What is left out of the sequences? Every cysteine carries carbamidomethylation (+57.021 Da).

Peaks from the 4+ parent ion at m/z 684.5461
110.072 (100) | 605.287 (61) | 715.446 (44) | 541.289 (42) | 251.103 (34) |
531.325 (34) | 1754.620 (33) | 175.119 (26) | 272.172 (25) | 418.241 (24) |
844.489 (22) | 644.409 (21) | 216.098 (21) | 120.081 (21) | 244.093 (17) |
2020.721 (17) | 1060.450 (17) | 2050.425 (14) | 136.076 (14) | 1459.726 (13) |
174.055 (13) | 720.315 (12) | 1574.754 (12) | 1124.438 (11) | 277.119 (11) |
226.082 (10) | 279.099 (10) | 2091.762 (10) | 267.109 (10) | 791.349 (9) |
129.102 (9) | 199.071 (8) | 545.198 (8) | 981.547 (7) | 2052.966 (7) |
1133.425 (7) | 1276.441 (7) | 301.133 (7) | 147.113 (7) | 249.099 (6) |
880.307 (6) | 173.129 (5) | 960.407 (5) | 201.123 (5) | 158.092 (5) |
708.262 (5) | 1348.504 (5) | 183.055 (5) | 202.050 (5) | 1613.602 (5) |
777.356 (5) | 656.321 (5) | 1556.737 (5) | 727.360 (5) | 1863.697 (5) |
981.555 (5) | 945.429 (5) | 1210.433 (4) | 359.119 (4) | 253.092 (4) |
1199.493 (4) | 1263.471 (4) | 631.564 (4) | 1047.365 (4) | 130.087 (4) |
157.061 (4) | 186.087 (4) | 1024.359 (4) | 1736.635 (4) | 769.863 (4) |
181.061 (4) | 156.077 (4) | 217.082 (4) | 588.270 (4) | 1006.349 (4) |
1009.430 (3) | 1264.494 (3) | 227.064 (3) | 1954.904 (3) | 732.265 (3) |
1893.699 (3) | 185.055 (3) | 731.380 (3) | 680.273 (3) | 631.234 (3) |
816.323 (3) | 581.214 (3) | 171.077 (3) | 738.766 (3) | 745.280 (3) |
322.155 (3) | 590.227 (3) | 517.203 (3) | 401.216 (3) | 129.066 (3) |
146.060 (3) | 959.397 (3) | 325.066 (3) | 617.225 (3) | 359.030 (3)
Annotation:
110.07  imm H
715.45  y7
251.10  a2
531.33  y5
1754.62  b15
175.12  y1
418.24  y4
844.49  y8
644.41  y6
120.08  imm F
2020.72  b17
136.08  imm Y
1459.73  y13
1574.75  y14
277.12  internal EF
279.10  b2
2091.76  b18
267.11  internal EH
199.07  internal SE-H2O
545.20  b4
981.55  y9
1276.44  b11
249.10  internal EH-H2O
880.31  b7
158.09  y1-NH3
708.26  b5
1556.74  y14-H2O
253.09  internal HN[Deamidated]
631.56  b16+++ M+1
1024.36  b9
217.08  internal SE
1006.35  b9-H2O
631.23  b16+++
581.21  b10++
517.20  a4
401.22  y4-NH3
Match: DYEHYGDSGHN[Deamidated]SEFDHEAILGSVR (prob. 95%)
Molecular formula: C117H163N33O44
Intensity explained: 54%
Cleavages seen: 14 of 23
Precursor neutral mass: 2734.155 Da
Stretches of unproven order: D1-Y2, E3-H4, G6-D7, S8-G9, S12-D15, G21-V23

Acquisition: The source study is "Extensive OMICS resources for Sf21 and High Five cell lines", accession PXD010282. Organisms in this study: Spodoptera frugiperda and Trichoplusia ni. Proteolysis: trypsin. Fragment m/z values are singly charged equivalents where a charge could be assigned, and as recorded otherwise.